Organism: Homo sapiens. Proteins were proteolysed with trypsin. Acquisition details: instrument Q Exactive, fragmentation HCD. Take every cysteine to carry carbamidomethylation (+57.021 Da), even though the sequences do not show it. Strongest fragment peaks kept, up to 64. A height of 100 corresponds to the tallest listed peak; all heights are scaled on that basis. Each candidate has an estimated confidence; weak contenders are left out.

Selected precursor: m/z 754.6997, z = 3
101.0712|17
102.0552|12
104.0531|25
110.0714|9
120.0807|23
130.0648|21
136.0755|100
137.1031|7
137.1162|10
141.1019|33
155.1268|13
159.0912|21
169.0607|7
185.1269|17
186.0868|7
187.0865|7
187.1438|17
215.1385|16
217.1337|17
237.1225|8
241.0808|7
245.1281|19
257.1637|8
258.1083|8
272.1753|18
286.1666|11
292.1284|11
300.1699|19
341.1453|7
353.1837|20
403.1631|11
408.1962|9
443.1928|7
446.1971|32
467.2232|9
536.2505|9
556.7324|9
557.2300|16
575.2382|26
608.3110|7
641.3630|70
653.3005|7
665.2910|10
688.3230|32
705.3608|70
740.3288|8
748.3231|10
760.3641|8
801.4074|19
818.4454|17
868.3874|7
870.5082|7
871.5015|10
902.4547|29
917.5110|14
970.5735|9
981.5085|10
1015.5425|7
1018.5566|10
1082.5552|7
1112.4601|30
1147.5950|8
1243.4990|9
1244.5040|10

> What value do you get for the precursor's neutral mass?
The calculation (m/z − 1.00728) × 3 returns 2261.077 Da.

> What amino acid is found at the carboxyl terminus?
Arginine [R].

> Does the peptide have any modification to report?
Yes, record oxidation on M15 and a heavy SILAC label on R17.

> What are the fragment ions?
m/z 101.07: imm Q
m/z 102.06: imm E
m/z 104.05: imm M
m/z 120.08: imm F
m/z 136.08: imm Y
m/z 159.09: imm W
m/z 185.13: y1+
m/z 272.18: a2+
m/z 300.17: b2+
m/z 353.18: y5++
m/z 403.16: internal-WSE
m/z 536.25: internal-PFYQ
m/z 608.31: y4+
m/z 641.36: y5-CH4SO+
m/z 665.29: internal-PFYQE
m/z 705.36: y5+
m/z 760.36: b6+
m/z 818.45: y6+
m/z 917.51: y7-CH4SO+
m/z 981.51: y7+
m/z 1018.56: y8-CH4SO+
m/z 1082.56: y8+
m/z 1147.60: y9-CH4SO+

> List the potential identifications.
IWSEPFYQETYLPYM(+15.99)IR(+10.01) (very high)

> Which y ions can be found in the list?
y1, y4, y5, y6, y7 and y8.

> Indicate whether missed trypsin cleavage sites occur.
No missed cleavages.

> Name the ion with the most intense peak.
m/z 136.0755: imm Y, the immonium ion of tyrosine.

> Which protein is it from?
DNA-dependent protein kinase catalytic subunit (PRKDC, P78527), residues 3030 to 3046.